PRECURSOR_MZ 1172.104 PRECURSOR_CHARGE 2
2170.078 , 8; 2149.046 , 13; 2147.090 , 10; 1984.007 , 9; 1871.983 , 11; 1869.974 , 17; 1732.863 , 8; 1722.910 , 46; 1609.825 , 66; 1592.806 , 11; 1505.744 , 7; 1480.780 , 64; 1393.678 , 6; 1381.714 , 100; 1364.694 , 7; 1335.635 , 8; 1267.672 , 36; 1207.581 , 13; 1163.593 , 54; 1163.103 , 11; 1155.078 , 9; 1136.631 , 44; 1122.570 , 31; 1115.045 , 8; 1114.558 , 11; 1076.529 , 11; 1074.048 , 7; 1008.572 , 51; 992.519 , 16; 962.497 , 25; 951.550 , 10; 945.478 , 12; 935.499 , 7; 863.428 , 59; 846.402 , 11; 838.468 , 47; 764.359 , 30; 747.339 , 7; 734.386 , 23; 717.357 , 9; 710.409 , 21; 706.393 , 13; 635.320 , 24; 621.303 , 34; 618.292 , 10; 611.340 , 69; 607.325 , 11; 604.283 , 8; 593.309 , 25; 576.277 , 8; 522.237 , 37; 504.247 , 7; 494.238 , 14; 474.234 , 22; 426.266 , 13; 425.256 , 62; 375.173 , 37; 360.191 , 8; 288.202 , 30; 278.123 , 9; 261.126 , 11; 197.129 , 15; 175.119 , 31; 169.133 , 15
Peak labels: y1 = 175.119, y2 = 288.202, y4 = 611.340, y5 = 710.409, y6 = 838.468, y7 = 951.550, y8 = 1008.572, y9 = 1136.631, y10 = 1267.672, y11 = 1381.714, y12 = 1480.780, y13 = 1609.825, y14 = 1722.910, y15 = 1869.974, y15^2 = 935.499, y16 = 1984.007, y16^2 = 992.519, y17 = 2147.090, y17^2 = 1074.048, y18^2 = 1122.570, b2 = 197.129, b3 = 360.191, b4 = 474.234, b5 = 621.303, b6 = 734.386, b7 = 863.428, b8 = 962.497, b10 = 1207.581, b11 = 1335.635, b13 = 1505.744, b15 = 1732.863, y11-NH3 = 1364.694, y13-NH3 = 1592.806, b6-NH3 = 717.357, b7-NH3 = 846.402, b8-NH3 = 945.478, a2 = 169.133, a5 = 593.309, a6 = 706.393, p-H2O^2 = 1163.103, p-NH3^2 = 1163.593, internal-NFLE = 504.247, internal-PYNF = 522.237, internal-PYNFL = 635.320, internal-PYNFLE = 764.359
Candidates: {"VPYNFLEVNMQGIQVWHLR": "firm"}
Monoisotopic mass: 2342.1994 Da | Explained intensity: 82% | Bond coverage: 17 of 18 | Measured neutral mass: 2342.193 Da | Stretches of unproven order: W16-H17

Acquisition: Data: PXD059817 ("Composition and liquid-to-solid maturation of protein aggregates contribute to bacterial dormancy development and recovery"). Species: Escherichia coli. Experimental condition: material: cells; extract: insoluble protein aggregates (detergent-washed pellet). Proteins were subjected to digestion with trypsin. The instrument used was Q Exactive HF.